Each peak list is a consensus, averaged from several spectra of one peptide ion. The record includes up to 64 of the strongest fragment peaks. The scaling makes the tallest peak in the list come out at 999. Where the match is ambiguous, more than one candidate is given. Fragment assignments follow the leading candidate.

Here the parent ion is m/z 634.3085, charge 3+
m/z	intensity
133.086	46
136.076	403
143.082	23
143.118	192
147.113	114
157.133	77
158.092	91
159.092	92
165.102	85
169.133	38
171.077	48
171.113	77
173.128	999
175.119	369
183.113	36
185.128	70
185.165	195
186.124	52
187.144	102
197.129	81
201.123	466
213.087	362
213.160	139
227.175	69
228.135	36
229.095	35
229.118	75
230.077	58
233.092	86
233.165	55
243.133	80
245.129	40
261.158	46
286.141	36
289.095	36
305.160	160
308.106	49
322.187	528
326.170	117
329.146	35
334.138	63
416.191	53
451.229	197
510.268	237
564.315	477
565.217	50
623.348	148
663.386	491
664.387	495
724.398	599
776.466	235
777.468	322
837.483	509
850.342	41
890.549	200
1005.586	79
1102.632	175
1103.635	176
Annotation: {"y6": 724.398, "y2": 322.187, "y7": 837.483, "y1": 175.119, "y4": 510.268, "y2-NH3": 305.160, "y5": 623.348, "y1-NH3": 158.092, "b2": 308.106, "b8": 850.342, "internal C[+57.0215]GA": 289.095, "internal GLN[+0.9840]": 286.141}
Likeliest peptide: FC[+57.0215]GAEGLN[+0.9840]N[+0.9840]VITLSTFR, probability 99%
Mods: carbamidomethylation on C2, deamidation on N8 and deamidation on N9
Elemental formula: C83H129N21O28S
Theoretical neutral mass: 1899.9037 Da
Explained intensity: 27%
Bond coverage: 8 of 16
Protein match: Thiol peroxidase (tpx, P0A862)
Position in protein: 94-110
Organism: Escherichia coli
Order taken from the database: F1-C2, G3-N8, N9-V10, S14-T15

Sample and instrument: Species: Escherichia coli. These are HCD spectra.